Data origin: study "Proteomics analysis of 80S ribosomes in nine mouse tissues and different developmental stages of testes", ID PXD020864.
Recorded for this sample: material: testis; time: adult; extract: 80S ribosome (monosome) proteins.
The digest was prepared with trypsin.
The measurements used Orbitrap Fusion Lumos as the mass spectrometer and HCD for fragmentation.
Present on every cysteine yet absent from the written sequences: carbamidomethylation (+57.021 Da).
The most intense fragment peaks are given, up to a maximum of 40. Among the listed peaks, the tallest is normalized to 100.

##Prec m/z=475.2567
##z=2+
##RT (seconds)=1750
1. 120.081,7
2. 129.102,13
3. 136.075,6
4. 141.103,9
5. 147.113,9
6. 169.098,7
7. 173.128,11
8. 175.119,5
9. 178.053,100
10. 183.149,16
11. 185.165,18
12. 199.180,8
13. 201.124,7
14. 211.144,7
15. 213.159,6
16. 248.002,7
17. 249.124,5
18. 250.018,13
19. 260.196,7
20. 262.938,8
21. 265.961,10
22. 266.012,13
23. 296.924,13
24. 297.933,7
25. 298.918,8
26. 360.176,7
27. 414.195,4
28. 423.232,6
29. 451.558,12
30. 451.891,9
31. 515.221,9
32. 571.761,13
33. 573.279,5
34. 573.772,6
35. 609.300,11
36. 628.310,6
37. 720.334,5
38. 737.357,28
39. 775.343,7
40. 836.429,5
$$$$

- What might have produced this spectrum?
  {"IVQADFTR": "almost certain"}

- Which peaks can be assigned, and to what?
  - 120.08: imm F
- 175.12: y1
- 185.17: a2
- 213.16: b2
- 360.18: y6-H2O^2
- 414.20: internal-VQAD
- 423.23: y3
- 609.30: y5
- 720.33: y6-NH3
- 737.36: y6
- 836.43: y7

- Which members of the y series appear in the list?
  y1, y3, y5, y6 and y7.

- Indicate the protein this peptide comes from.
  17-beta-hydroxysteroid dehydrogenase type 3 (Hsd17b3, P70385), residues 98 to 105.

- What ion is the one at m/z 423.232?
  What appears at m/z 423.232 is y3, namely the last 3 residues (FTR), charge 1+.